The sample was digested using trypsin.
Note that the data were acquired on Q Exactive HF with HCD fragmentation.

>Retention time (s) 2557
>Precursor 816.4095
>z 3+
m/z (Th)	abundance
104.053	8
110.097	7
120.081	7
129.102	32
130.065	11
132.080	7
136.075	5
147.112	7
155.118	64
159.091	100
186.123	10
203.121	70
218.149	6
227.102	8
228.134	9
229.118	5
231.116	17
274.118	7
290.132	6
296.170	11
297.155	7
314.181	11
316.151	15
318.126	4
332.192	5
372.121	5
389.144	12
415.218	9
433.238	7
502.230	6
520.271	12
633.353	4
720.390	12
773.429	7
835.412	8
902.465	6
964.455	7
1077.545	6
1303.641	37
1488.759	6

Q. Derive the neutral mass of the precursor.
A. Take the m/z, subtract 1.00728, multiply what remains by 3, and you get 2446.207 Da.

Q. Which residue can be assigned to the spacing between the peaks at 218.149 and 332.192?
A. A residue mass of 114.043, that of asparagine (N), matches the observed gap of 114.043.

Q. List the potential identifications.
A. VMWSDLVQGKPELEDSLSTNAK
ID confidence: firm

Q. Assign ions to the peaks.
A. Imm-M at 104.053, y1-H2O at 129.102, y1 at 147.112, Imm-W at 159.091, int GK at 186.123, a2 at 203.121, y2 at 218.149, int PE at 227.102, int VQ at 228.134, int DL at 229.118, b2 at 231.116, int WS at 274.118, int MW-CO at 290.132, y3-H2O at 314.181, int SDL at 316.151, int MW at 318.126, y3 at 332.192, int WSD at 389.144, int SDLV at 415.218, y4 at 433.238, int WSDL at 502.230, y5 at 520.271, y6 at 633.353, y7 at 720.390, y8 at 835.412, y9 at 964.455, y10 at 1077.545, y12 at 1303.641, y14 at 1488.759

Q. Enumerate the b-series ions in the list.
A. b2.